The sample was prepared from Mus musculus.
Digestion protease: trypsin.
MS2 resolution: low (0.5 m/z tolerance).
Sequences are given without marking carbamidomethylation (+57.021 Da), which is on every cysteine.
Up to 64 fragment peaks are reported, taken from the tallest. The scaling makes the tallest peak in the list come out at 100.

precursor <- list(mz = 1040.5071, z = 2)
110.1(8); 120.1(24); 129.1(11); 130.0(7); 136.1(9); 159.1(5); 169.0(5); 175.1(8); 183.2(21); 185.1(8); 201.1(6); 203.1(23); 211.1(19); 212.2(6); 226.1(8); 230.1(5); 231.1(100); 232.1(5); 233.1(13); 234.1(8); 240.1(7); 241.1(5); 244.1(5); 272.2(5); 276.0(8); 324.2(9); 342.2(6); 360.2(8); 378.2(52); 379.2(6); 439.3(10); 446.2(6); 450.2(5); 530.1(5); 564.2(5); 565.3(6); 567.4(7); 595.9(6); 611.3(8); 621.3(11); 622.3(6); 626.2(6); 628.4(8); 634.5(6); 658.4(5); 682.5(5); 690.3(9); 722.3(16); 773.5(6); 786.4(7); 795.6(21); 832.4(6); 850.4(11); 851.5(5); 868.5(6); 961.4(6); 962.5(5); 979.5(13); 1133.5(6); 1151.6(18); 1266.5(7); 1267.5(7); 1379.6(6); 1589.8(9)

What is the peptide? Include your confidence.
TEFIPLLDGDEKTGNSESK [very strong]

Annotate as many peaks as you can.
{"y4": 450.2, "y5 +N": 564.2, "y6 +G": 621.3, "y7 +T": 722.3, "y8 +K": 850.4, "y9 +E": 979.5, "y11 +GD": 1151.6, "y12 +D": 1266.5, "y13 +L": 1379.6, "y13 2+": 690.3, "y15 +PL": 1589.8, "y15 2+": 795.6, "b2 +TE": 231.1, "b3 +F": 378.2, "y1-H2O": 129.1, "y8-H2O": 832.4, "y9-H2O": 961.4, "y11-H2O": 1133.5, "b3-H2O": 360.2, "a2": 203.1, "imm(F)": 120.1, "b3 iso1": 379.2, "y6 iso1": 622.3, "y8 iso1": 851.5, "y12 iso1": 1267.5}

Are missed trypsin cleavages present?
1, C-terminal to K12.